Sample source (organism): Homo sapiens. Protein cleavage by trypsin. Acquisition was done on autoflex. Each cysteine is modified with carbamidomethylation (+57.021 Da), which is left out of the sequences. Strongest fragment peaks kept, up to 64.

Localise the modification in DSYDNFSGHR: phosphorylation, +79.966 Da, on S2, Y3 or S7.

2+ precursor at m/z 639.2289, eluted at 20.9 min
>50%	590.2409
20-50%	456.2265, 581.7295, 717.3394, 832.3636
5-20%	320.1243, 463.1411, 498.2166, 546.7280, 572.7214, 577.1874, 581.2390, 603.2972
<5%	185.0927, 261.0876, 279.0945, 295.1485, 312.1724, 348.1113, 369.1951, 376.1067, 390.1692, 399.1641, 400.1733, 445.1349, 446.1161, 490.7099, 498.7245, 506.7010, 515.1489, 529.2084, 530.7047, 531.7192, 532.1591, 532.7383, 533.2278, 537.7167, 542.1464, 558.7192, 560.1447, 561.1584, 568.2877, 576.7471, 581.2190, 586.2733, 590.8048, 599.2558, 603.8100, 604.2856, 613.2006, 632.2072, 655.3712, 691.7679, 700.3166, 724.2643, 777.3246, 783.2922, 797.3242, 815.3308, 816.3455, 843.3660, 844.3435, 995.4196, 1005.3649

The evidence from y8++ at 498.2166 and y8+ at 995.4196 fits S2 and not Y3. S2 accounts for y4+ at 456.2265, y6+ at 717.3394 and y7+ at 832.3636, which S7 cannot do. The residue carrying it is S2: DS[Phospho]YDNFSGHR.

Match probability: 99%
Annotation: 279.0945 -> internal YD, 295.1485 -> y2-NH3+, 312.1724 -> y2+, 348.1113 -> b3-H3PO4+, 369.1951 -> y3+, 456.2265 -> y4+, 463.1411 -> b4-H3PO4+, 498.2166 -> y8++, 532.7383 -> y9-H3PO4++, 572.7214 -> y9-H2O++, 577.1874 -> b5-H3PO4+, 586.2733 -> y5-NH3+, 590.2409 -> precursor-H3PO4++, 603.2972 -> y5+, 700.3166 -> y6-NH3+, 717.3394 -> y6+, 724.2643 -> b6-H3PO4+, 815.3308 -> y7-NH3+, 832.3636 -> y7+, 995.4196 -> y8+, 1005.3649 -> b9-H3PO4+